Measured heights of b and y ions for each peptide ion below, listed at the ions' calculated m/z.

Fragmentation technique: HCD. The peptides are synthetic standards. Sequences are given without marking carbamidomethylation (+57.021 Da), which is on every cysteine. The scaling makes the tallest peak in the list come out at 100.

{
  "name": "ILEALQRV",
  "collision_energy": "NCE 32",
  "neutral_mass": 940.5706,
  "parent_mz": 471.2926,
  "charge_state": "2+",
  "mass_to_charge": [118.086, 227.175, 274.187, 356.218, 402.246, 427.255, 515.330, 586.367, 715.410, 828.494],
  "h": [8, 20, 3, 3, 9, 1, 12, 37, 100, 27],
  "ion": ["y1", "b2", "y2", "b3", "y3", "b4", "y4", "y5", "y6", "y7"]
}

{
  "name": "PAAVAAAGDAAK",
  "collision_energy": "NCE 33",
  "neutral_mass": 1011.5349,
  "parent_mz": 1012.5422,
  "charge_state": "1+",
  "mass_to_charge": [147.113, 169.097, 218.150, 240.134, 289.187, 339.203, 404.214, 410.240, 461.235, 481.277, 532.273, 552.314, 603.310, 609.336, 674.347, 724.362, 773.415, 795.400, 844.452, 866.437, 915.489],
  "h": [8, 26, 12, 100, 20, 82, 14, 78, 48, 75, 60, 32, 56, 10, 49, 48, 16, 21, 15, 11, 7],
  "ion": ["y1", "b2", "y2", "b3", "y3", "b4", "y4", "b5", "y5", "b6", "y6", "b7", "y7", "b8", "y8", "b9", "y9", "b10", "y10", "b11", "y11"]
}

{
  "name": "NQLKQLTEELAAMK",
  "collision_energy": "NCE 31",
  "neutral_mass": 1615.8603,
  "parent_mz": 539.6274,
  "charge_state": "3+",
  "mass_to_charge": [147.113, 243.109, 267.159, 278.153, 349.190, 356.193, 413.743, 420.228, 446.726, 484.288, 533.312, 612.346, 631.345, 662.354, 670.364, 687.887, 725.430, 751.916, 791.397, 826.478, 892.444, 1005.529, 1084.563, 1133.587],
  "h": [30, 56, 2, 33, 31, 22, 7, 53, 3, 8, 55, 39, 35, 86, 3, 51, 20, 14, 100, 4, 56, 18, 3, 18],
  "ion": ["y1", "b2", "y5++", "y2", "y3", "b3", "b7++", "y4", "y8++", "b4", "y5", "b5", "y11++", "y6", "b12++", "y12++", "b6", "y13++", "y7", "b7", "y8", "y9", "b9", "y10"]
}

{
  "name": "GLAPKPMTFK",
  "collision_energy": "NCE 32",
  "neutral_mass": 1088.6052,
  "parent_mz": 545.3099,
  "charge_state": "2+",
  "mass_to_charge": [147.113, 171.113, 242.150, 294.181, 376.212, 395.229, 424.739, 460.257, 516.799, 526.269, 623.322, 695.391, 751.417, 796.439, 848.470, 919.507, 943.507],
  "h": [25, 76, 18, 12, 6, 7, 65, 52, 2, 2, 100, 5, 14, 6, 79, 24, 5],
  "ion": ["y1", "b2", "b3", "y2", "y6++", "y3", "y7++", "y8++", "y9++", "y4", "y5", "b7", "y6", "b8", "y7", "y8", "b9"]
}

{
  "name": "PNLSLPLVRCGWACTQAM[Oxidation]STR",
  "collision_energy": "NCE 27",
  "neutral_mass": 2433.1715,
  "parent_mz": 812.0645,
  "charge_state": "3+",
  "mass_to_charge": [175.119, 212.103, 325.187, 412.219, 525.303, 581.271, 800.843, 810.377, 850.377, 906.919, 955.445, 970.408, 1011.987, 1041.445, 1055.503, 1112.045, 1169.067],
  "h": [3, 30, 14, 8, 5, 1, 4, 2, 3, 2, 100, 3, 20, 2, 41, 26, 14],
  "ion": ["y1", "b2", "b3", "b4", "b5", "y5", "y13++", "y7", "y14++", "y15++", "y16++", "y8", "y17++", "y9", "y18++", "y19++", "y20++"]
}

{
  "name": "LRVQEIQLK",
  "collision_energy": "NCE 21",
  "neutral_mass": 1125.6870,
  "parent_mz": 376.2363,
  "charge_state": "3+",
  "mass_to_charge": [147.113, 185.134, 194.631, 249.163, 251.173, 260.197, 270.192, 313.685, 369.261, 379.724, 388.255, 429.258, 434.256, 490.798, 497.319, 501.340, 507.309, 626.362, 630.382, 739.446, 758.441, 867.505],
  "h": [18, 4, 4, 25, 14, 37, 59, 32, 29, 3, 77, 12, 3, 1, 55, 95, 64, 100, 90, 8, 5, 6],
  "ion": ["y1", "b3++", "y3++", "b4++", "y4++", "y2", "b2", "b5++", "b3", "y6++", "y3", "y7++", "b7++", "b8++", "b4", "y4", "y8++", "b5", "y5", "b6", "y6", "b7"]
}

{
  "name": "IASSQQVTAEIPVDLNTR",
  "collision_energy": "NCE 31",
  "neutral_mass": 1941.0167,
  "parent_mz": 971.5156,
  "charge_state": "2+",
  "mass_to_charge": [175.119, 185.128, 272.160, 390.210, 487.251, 503.294, 615.310, 618.321, 714.378, 717.389, 814.442, 886.463, 927.526, 1015.505, 1056.568, 1127.605, 1128.589, 1228.653, 1327.722, 1455.780],
  "h": [5, 5, 4, 6, 6, 25, 9, 7, 8, 2, 100, 7, 26, 6, 20, 18, 19, 52, 16, 5],
  "ion": ["y1", "b2", "b3", "y3", "b5", "y4", "b6", "y5", "b7", "y6", "y7", "b9", "y8", "b10", "y9", "y10", "b11", "y11", "y12", "y13"]
}

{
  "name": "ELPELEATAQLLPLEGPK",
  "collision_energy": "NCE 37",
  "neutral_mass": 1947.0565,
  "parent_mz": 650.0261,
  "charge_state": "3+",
  "mass_to_charge": [147.113, 243.134, 244.166, 301.187, 320.687, 340.187, 430.230, 469.229, 543.314, 640.366, 711.356, 753.451, 782.393, 866.535, 954.478, 994.593, 1065.630, 1082.536],
  "h": [7, 8, 8, 25, 12, 21, 13, 20, 7, 100, 4, 30, 3, 18, 2, 6, 4, 2],
  "ion": ["y1", "b2", "y2", "y3", "y6++", "b3", "y4", "b4", "y5", "y6", "b6", "y7", "b7", "y8", "b9", "y9", "y10", "b10"]
}

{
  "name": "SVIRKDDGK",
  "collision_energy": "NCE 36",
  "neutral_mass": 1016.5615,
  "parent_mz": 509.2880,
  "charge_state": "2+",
  "mass_to_charge": [147.113, 187.108, 204.134, 319.161, 350.211, 407.725, 416.238, 434.188, 436.235, 456.293, 465.772, 562.283, 584.388, 699.415, 718.384, 814.442, 831.468, 871.463],
  "h": [32, 26, 72, 21, 2, 9, 8, 6, 2, 10, 5, 7, 9, 46, 9, 100, 26, 28],
  "ion": ["y1", "b2", "y2", "y3", "b6++", "b7++", "y7++", "y4", "b8++", "b4", "y8++", "y5", "b5", "b6", "y6", "b7", "y7", "b8"]
}

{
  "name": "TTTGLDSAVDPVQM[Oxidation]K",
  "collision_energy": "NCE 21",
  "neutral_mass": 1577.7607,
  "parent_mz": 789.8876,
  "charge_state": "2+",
  "mass_to_charge": [147.113, 203.103, 294.148, 361.172, 422.207, 474.256, 589.283, 618.328, 676.315, 688.840, 733.355, 739.364, 747.352, 832.423, 846.420, 903.460, 961.447, 990.492, 1105.519, 1157.568, 1218.604, 1275.625, 1285.627, 1376.673],
  "h": [8, 8, 21, 8, 29, 25, 33, 100, 17, 79, 100, 4, 25, 62, 38, 29, 46, 42, 62, 17, 8, 17, 8, 8],
  "ion": ["y1", "b2", "y2", "b4", "y3", "b5", "b6", "y5", "b7", "y13++", "y6", "y14++", "b8", "y7", "b9", "y8", "b10", "y9", "y10", "b12", "y11", "y12", "b13", "y13"]
}

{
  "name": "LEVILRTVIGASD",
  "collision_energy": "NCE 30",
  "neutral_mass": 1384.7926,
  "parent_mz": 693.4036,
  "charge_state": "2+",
  "mass_to_charge": [134.045, 221.077, 243.134, 292.114, 342.202, 349.135, 413.263, 462.219, 462.797, 547.850, 561.288, 825.519, 924.588, 1037.672, 1094.693, 1165.730],
  "h": [16, 100, 7, 5, 7, 20, 8, 10, 3, 3, 4, 17, 33, 64, 19, 27],
  "ion": ["y1", "y2", "b2", "y3", "b3", "y4", "b7++", "y5", "b8++", "b10++", "y6", "b7", "b8", "b9", "b10", "b11"]
}

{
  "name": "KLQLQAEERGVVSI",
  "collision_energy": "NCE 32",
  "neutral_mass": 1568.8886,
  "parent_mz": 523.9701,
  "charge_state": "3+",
  "mass_to_charge": [132.102, 219.134, 242.186, 306.197, 318.202, 370.245, 483.329, 548.809, 577.320, 611.388, 626.854, 676.388, 682.425, 719.904, 759.436, 811.467, 888.479, 959.516, 1252.701],
  "h": [65, 85, 6, 2, 2, 9, 9, 6, 26, 4, 100, 79, 3, 47, 3, 2, 2, 2, 2],
  "ion": ["y1", "y2", "b2", "b5++", "y3", "b3", "b4", "b9++", "b10++", "b5", "b11++", "b12++", "b6", "b13++", "y7", "b7", "y8", "y9", "b11"]
}